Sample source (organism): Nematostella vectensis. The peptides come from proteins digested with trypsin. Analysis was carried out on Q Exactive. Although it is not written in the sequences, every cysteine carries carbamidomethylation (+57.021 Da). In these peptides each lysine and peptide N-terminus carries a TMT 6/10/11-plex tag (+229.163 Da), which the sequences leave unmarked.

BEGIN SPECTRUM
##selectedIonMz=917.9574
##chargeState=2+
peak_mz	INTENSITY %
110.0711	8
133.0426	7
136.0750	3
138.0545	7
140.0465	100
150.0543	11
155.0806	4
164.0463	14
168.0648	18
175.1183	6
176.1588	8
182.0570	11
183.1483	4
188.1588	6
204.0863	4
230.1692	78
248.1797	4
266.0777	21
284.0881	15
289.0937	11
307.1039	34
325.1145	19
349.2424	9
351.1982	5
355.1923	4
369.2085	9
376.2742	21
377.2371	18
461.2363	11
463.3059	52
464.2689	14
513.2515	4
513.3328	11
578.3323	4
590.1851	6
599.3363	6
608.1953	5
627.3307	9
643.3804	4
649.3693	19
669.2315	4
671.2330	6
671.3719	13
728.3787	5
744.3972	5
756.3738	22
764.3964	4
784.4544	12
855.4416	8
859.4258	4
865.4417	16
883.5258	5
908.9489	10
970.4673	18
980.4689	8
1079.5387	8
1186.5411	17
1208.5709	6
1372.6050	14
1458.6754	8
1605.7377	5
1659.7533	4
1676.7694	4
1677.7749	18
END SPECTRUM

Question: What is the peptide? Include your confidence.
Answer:
1. FSYEVDTDADSK 0.99

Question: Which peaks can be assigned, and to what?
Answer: intact tag (230.1692), y2 (463.3059), b4 (756.3738), y1 (376.2742), y4 (649.3693), b6 (970.4673), b1 (377.2371), b8 (1186.5411), y6 (865.4417), b10 (1372.6050), b2 (464.2689), precursor-H2O^2+ (908.9489), b3 (627.3307), a1 (349.2424), y7 (980.4689), y11 (1458.6754), y8 (1079.5387), b5 (855.4416), a3 (599.3363), y9 (1208.5709), a4 (728.3787), y5 (764.3964), y3 (578.3323), imm Y (136.0750)

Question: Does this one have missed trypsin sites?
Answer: There are none.

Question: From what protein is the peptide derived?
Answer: Endoplasmic reticulum-Golgi intermediate compartment protein 2 (NEMVEDRAFT_v1g234167, A7RLP6), residues 62 to 73.

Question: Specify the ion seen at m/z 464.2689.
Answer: m/z: 464.2689 | Ion: b2 | Description: the first 2 residues (FS), charge 1+